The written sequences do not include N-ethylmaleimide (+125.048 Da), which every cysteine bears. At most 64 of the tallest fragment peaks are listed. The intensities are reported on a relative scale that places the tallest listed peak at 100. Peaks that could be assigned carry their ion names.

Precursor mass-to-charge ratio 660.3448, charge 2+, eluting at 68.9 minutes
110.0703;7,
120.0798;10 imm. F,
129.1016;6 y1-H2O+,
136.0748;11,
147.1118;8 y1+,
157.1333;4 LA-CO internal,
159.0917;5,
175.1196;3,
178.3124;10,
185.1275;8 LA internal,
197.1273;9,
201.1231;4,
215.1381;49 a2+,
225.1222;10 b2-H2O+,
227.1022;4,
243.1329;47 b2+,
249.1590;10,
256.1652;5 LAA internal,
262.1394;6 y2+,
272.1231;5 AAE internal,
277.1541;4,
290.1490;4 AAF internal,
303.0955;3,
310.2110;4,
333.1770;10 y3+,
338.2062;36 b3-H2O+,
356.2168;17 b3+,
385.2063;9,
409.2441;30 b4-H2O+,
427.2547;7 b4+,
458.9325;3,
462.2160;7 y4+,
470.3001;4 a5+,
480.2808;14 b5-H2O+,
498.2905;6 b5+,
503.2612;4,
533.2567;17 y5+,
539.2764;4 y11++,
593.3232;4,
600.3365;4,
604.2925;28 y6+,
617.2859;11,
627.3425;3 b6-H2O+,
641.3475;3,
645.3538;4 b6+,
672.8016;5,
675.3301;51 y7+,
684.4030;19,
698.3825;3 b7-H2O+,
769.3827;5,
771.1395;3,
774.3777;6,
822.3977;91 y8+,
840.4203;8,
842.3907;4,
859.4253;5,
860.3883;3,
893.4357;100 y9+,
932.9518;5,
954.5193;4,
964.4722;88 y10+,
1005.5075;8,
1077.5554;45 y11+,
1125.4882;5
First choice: ELLAAFAAAEADK (prob. 99%)
Chemical formula: C59H94N14O20 | Monoisotopic mass: 1318.6769 Da | Error: -1.4 ppm | Explained intensity: 79% | Bonds covered: 11 of 12 | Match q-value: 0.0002 | Observed mass: 1318.675 Da

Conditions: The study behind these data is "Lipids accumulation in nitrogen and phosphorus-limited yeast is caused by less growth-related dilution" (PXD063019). Species listed for the study: Yarrowia lipolytica and Rhodotorula toruloides. Conditions of this sample: strain: IFO0880; material: cells; method: label-free data-dependent acquisition, Orbitrap Fusion Lumos. Enzyme: trypsin. The method of fragmentation was HCD.